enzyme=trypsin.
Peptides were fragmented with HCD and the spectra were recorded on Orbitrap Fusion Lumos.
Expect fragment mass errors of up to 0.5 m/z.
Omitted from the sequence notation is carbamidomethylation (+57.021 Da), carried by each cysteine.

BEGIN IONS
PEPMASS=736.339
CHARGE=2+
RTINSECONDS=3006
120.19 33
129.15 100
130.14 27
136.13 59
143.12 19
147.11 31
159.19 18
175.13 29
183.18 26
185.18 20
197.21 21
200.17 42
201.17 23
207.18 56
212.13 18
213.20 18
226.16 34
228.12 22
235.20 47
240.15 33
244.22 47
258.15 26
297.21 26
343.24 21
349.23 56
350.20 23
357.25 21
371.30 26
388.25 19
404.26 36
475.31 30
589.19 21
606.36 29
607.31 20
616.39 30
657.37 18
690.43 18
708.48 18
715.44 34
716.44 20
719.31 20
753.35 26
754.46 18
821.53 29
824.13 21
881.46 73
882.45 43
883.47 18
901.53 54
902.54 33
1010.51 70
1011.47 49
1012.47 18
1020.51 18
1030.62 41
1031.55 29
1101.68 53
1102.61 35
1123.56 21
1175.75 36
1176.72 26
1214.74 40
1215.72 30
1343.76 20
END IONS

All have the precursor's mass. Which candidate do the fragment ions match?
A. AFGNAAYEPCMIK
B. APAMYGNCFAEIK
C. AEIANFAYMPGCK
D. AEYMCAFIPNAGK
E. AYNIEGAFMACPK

E.

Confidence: 99%
Ions assigned: 129.15 (y(1)-H2O+) | 881.46 (y(8)+) | 1010.51 (y(9)+) | 136.13 (imm. Y) | 207.18 (a(2)+) | 349.23 (b(3)+) | 1011.47 (y(9)+ iso1) | 244.22 (y(2)+) | 235.20 (b(2)+) | 882.45 (y(8)+ iso1) | 404.26 (y(3)+) | 226.16 (y(2)-H2O+) | 120.19 (imm. F) | 147.11 (y(1)+) | 475.31 (y(4)+) | 606.36 (y(5)+) | 753.35 (y(6)+) | 1123.56 (y(10)+) | 719.31 (b(7)+)